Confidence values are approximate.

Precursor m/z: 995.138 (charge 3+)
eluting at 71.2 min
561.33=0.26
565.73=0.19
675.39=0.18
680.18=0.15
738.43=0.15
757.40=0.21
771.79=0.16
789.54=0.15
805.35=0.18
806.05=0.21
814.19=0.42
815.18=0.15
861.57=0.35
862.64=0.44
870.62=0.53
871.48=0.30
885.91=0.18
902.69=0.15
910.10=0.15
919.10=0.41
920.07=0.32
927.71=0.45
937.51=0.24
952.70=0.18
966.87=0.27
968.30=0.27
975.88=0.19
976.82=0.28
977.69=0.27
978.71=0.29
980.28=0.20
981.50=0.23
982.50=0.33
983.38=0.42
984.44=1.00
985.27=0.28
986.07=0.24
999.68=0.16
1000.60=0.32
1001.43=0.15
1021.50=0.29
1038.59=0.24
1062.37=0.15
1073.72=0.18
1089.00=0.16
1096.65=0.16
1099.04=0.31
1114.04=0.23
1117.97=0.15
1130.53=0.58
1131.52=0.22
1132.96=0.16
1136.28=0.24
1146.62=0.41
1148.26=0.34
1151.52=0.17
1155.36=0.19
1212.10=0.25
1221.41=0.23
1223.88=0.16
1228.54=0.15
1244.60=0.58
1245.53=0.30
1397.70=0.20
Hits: {"NFNKEQQNAFYEILNMPNLNEEQR": "90%"}
Formula: C129H195N37O43S
Share of listed intensity explained: 28%
Measured neutral mass: 2982.392 Da
Termini: one end was not made by the enzyme
Peak labels: y4 561.33; y5 675.39; b12^2 757.40; b13^2 814.19; b14^2 870.62; b15^2 927.71; y8-H2O 981.50; y8 999.68; y9 1130.53; y9+i 1131.52; b19^2 1155.36; b20^2 1212.10; b10 1221.41; y10 1244.60; y10+i 1245.53

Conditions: The sample was taken from Homo sapiens. Conditions of this sample: material: breast cancer cell line chromatin; extract: chromatin immunoprecipitation (RIME). Proteolysis was carried out with trypsin. Instrument: LTQ Orbitrap Velos; fragmentation: CID. Fragments were measured at unit resolution, so match them within 0.5 m/z.